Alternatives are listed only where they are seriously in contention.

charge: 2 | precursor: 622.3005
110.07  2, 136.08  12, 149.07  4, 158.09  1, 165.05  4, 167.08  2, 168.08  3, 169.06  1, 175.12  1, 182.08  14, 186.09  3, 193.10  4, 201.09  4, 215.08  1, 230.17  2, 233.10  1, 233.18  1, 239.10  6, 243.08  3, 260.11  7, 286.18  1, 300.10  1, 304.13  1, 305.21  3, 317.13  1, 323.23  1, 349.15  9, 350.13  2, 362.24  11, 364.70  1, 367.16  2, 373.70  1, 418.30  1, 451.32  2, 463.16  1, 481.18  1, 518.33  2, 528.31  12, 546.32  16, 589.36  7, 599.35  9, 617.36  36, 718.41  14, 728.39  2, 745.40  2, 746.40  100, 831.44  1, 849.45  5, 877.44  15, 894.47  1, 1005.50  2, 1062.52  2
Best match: (+304.21)-GPSAEMQGY
Conf.: 99%
PTMs: a TMTpro tag on the N-terminus | Calculated mass: 1242.5875 Da | Mass error: -0.9 ppm | Explained intensity: 87% | Bond coverage: 7 of 8 | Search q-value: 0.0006 | Protein match: Ras/Rap GTPase-activating protein SynGAP (Syngap1, Q9QUH6) | Taxon: Rattus norvegicus
Annotation: y1 = 182.08 | y2 = 239.10 | y3 = 367.16 | b1 = 362.24 | b3 = 546.32 | b4 = 617.36 | b5 = 746.40 | b6 = 877.44 | b7 = 1005.50 | b8 = 1062.52 | y3-H2O = 349.15 | y3-NH3 = 350.13 | y4-NH3 = 481.18 | b3-H2O = 528.31 | b4-H2O = 599.35 | b5-H2O = 728.39 | a3 = 518.33 | a4 = 589.36 | a5 = 718.41 | a6 = 849.45 | int QG-CO = 158.09 | int QG = 186.09 | int AE = 201.09 | int MQ = 260.11 | int MQG = 317.13 | Imm-Y = 136.08 | tag ion = 305.21

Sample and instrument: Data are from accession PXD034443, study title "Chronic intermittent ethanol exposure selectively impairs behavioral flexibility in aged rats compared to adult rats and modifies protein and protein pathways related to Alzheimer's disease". Derived from Rattus norvegicus. Sample details: material: hippocampus; time: aged (70 weeks old at start); tmt mix: ethanol gavage and water gavage rats; fraction: 13. Digested with trypsin. Which instrument? Q Exactive HF.